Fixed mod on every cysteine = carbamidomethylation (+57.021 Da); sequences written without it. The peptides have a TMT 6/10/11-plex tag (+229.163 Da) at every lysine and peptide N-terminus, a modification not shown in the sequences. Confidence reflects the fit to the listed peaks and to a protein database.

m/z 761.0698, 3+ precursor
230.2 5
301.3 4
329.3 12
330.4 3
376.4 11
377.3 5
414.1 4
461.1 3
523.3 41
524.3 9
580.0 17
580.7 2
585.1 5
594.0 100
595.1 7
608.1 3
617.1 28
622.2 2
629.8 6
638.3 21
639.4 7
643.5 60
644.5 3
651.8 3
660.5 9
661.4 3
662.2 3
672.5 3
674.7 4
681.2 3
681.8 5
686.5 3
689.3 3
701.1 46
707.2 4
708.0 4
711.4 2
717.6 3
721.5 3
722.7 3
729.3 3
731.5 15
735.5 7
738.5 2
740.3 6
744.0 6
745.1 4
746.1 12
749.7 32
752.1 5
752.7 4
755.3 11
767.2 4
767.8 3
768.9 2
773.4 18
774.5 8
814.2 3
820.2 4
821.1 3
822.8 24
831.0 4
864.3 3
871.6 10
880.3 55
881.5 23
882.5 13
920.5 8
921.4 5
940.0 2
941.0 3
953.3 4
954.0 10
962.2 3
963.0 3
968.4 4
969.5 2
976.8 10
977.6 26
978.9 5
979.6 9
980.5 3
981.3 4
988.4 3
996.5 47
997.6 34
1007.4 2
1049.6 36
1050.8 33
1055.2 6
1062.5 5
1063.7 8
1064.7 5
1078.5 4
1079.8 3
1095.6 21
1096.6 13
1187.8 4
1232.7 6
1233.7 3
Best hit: VPSFIFEHVDNEDFK, probability 99%
Mods: only the fixed ones
Precursor error: +1.9 ppm
Bond coverage: 11 of 14
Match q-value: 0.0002
From protein: non-specific serine/threonine protein kinase (PAPYR_4333, A0ABQ8UPF8)
Location: 125-139
Measured neutral mass: 2280.188 Da
Peak labels: 301.3 -> a1 | 329.3 -> b1 | 376.4 -> y1 | 523.3 -> y2 | 524.3 -> y2 13C | 594.0 -> b8^2 | 617.1 -> y8^2 | 638.3 -> y3 | 639.4 -> y3 13C | 643.5 -> b9^2 | 660.5 -> b4 | 661.4 -> b4 13C | 701.1 -> b10^2 | 746.1 -> y10-18^2 | 773.4 -> b5 | 774.5 -> b5 13C | 822.8 -> b12^2 | 880.3 -> b13^2 | 920.5 -> b6 | 921.4 -> b6 13C | 954.0 -> b14^2 | 976.8 -> y14^2 | 979.6 -> y6-17 | 980.5 -> y6-17 13C | 996.5 -> y6 | 997.6 -> y6 13C | 1049.6 -> b7 | 1095.6 -> y7 | 1096.6 -> y7 13C | 1232.7 -> y8 | 1233.7 -> y8 13C

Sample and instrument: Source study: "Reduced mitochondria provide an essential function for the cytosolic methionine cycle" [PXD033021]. The analysed material came from Paratrimastix pyriformis. Experimental condition: material: cells; tmt channels: differential centrifugation subcellular fractions (LOPIT). Proteins were subjected to digestion with trypsin. Instrument: Orbitrap Fusion, CID. Fragment tolerance: 0.5 m/z.